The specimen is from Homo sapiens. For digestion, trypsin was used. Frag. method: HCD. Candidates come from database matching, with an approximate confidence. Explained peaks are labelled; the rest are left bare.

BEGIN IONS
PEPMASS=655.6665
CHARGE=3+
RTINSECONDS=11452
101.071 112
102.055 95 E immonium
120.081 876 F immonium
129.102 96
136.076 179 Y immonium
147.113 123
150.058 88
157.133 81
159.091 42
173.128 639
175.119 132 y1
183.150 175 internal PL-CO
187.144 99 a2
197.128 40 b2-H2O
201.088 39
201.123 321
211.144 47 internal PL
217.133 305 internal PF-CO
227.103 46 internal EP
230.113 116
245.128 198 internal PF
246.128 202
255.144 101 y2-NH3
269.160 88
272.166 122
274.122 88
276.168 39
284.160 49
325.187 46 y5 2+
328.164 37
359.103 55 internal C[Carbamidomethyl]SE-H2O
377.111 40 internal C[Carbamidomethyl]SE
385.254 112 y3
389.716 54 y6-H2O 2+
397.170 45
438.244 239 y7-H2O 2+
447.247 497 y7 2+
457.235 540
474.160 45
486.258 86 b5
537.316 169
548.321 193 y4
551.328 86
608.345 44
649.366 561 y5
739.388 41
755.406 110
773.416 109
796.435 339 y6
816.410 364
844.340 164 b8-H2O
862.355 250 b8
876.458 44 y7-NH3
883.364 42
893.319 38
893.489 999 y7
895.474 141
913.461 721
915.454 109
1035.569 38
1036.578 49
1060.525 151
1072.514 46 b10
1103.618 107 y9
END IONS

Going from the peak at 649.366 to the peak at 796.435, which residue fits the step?
Gap of 147.069 observed, consistent with residue mass 147.068 for phenylalanine (F).

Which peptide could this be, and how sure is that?
LTDGVC[Carbamidomethyl]SEPLPFTYLPR
Estimated probability: 0.99
Close rivals: n/a

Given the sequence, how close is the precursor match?
Calculated m/z: 655.6644; error: +3.2 ppm.

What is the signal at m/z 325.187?
m/z 325.187 is assigned as y5 2+, that is, the last 5 residues (TYLPR), charge 2+.